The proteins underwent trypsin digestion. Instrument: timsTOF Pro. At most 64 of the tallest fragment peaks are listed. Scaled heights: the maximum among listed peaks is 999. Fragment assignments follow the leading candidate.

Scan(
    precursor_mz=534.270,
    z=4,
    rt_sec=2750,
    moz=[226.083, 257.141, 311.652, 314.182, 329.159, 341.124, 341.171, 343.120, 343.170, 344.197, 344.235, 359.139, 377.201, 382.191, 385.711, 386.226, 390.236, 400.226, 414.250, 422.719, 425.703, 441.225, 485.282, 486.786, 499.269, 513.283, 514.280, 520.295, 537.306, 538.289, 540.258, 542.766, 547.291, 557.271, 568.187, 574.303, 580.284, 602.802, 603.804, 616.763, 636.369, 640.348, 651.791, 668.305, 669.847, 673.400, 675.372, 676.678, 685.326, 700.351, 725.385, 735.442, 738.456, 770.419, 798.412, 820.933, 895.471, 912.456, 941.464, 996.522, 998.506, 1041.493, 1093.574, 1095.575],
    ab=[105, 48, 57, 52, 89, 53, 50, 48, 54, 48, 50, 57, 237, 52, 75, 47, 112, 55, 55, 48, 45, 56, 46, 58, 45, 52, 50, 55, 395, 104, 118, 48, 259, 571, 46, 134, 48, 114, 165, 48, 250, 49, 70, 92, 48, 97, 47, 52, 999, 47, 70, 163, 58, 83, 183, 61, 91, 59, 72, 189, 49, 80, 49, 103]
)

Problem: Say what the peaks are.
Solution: 390.236 is y3 +DKK; 537.306 is y4 +F; 636.369 is y5 +V; 735.442 is y6 +V; 895.471 is y7 +C(+57.02); 996.522 is y8 +T; 1093.574 is y9 +P; 547.291 is y9^2; 725.385 is y12^2 +LNE; 329.159 is b3 +GDR; 557.271 is b5 +LD; 685.326 is b6 +Q; 343.170 is b6^2; 798.412 is b7 +L; 912.456 is b8 +N; 1041.493 is b9 +E; 538.289 is y9-18^2; 602.802 is y10-18^2; 668.305 is b6-17; 770.419 is a7; 359.139 is int PTC(+57.02); 513.283 is int RLDQ

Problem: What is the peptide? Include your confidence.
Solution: GDRLDQLNEPTC(+57.02)VVFDKK - 0.99